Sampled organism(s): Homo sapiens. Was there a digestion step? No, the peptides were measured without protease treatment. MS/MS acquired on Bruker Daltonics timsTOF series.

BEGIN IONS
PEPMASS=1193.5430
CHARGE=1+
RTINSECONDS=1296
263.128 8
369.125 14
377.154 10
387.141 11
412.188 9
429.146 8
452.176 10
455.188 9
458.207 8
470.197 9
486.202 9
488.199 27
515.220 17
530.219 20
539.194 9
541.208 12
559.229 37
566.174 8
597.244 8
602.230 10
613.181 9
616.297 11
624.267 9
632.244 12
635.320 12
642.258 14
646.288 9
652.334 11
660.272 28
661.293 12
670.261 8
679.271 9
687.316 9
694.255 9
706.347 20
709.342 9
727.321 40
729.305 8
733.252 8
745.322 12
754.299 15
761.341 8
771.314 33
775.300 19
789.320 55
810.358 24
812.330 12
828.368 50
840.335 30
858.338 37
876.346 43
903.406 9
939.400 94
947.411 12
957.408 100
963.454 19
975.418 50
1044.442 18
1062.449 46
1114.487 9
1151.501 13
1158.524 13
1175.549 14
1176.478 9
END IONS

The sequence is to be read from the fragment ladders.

Neutral precursor mass: 1192.536 Da, from m/z 1193.5430 at charge 1+.

y ions, from the C-terminus, starting at water plus a proton (19.018):
y 635.320: +616.302 = a gap, left open
y 706.347: +71.027 = A
y 963.454: +257.107 = tentatively A + W, or E + Q, order unknown
MH+ - last y ion: 230.09 = tentatively E + T, or M + V, order unknown

b ions: N-terminus first, starting mass one proton (1.007):
b 488.199: +487.192 = a gap, left open
b 559.229: +71.030 = A
b 660.272: +101.043 = T
b 789.320: +129.048 = E
b 876.346: +87.026 = S
b 975.418: +99.072 = V
b 1062.449: +87.031 = S
From the last b ion up to MH+ less water: 113.08 = L/I

Reading, N- to C-terminus: <230.09><257.107>ATESVSL (unresolved stretches are given as masses). L is written for L/I.

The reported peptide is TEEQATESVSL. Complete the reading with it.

230.09: TE, 230.090 by calculation
257.107: EQ, 257.101 by calculation
The whole peptide comes to 1192.546 Da, against 1192.536 measured.

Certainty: 99%
Assigned peaks:
ion	m/z
y6	635.32
y7	706.35
y9	963.45
b4	488.20
b5	559.23
b6	660.27
b7	789.32
b8	876.35
b9	975.42
b10	1062.45
b6-H2O	642.26
b7-H2O	771.31
b8-H2O	858.34
b9-H2O	957.41
b10-H2O	1044.44
a9	947.41
precursor-H2O	1175.55
internal-EEQ	387.14